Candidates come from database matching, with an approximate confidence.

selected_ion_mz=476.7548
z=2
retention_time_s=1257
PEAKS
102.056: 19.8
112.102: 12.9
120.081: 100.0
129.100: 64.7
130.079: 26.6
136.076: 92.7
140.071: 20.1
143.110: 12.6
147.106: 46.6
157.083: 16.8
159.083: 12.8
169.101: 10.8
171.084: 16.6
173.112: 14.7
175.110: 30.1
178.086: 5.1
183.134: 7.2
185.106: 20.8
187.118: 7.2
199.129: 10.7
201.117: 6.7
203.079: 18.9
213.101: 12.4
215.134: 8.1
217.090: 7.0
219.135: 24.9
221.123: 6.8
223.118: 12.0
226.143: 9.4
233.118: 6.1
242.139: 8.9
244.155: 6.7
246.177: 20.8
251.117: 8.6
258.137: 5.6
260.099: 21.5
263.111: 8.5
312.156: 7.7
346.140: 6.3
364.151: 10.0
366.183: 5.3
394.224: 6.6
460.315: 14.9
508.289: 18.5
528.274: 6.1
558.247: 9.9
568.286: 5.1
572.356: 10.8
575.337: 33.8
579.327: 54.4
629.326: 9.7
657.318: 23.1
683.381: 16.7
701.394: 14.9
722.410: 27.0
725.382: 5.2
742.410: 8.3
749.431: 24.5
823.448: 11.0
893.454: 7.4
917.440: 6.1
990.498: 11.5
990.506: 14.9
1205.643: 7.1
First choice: ETFDTIVK [confident]
Modifications: none; Elemental formula: C43H69N9O15; Theoretical neutral mass: 951.4913 Da; Precursor mass error: +3.9 ppm; Matched intensity: 28%; Bonds covered: 5 of 7; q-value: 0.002; Measured neutral mass: 951.495 Da; Residues whose order the peaks leave open: T5-I6, V7-K8
Matched peaks:
102.056 a1
120.081 imm(F)
129.100 y1-H2O
246.177 y2
346.140 TFD-H2O internal
364.151 TFD internal
460.315 y4
575.337 y5
722.410 y6
823.448 y7

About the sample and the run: The enzyme used for digestion was trypsin.